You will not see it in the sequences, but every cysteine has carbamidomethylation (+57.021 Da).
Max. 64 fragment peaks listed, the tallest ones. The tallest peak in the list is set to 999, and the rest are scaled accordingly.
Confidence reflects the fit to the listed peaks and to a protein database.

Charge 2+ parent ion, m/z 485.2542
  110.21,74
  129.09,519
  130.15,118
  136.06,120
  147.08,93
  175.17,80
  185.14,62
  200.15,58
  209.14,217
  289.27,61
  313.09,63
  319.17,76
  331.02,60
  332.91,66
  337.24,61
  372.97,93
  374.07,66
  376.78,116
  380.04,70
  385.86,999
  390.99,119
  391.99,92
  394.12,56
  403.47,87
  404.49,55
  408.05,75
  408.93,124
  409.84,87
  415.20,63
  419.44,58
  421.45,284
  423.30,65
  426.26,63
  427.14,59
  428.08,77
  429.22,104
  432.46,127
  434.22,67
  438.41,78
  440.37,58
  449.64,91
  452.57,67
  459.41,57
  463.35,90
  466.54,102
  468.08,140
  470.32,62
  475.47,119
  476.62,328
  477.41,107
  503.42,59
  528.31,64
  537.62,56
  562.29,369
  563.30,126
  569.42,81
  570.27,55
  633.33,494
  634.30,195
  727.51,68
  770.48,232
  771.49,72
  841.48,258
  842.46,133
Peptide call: KAHASWGGR
Conf.: secure, 99%
Alternative assignments: -
Modified residues: none | Monoisotopic mass: 968.4940 Da | Precursor mass error: -0.2 ppm | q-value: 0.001
Interpreted peaks: {"110.21": "immonium H", "175.17": "y1+", "200.15": "b2+", "289.27": "y3+", "319.17": "b3-H2O+", "337.24": "b3+", "385.86": "y7++", "421.45": "y8++", "476.62": "parent-H2O++", "562.29": "y5+", "563.30": "y5+ 13C", "633.33": "y6+", "634.30": "y6+ 13C", "770.48": "y7+", "771.49": "y7+ 13C", "841.48": "y8+", "842.46": "y8+ 13C"}

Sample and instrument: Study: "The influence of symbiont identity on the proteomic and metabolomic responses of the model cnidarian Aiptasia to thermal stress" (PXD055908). This one is from Exaiptasia diaphana. Recorded for this sample: material: host tissue fraction (symbionts removed). Enzyme used for proteolysis: trypsin. Acquired on Orbitrap Fusion Lumos with HCD. Fragments were measured at unit resolution, so match them within 0.5 m/z.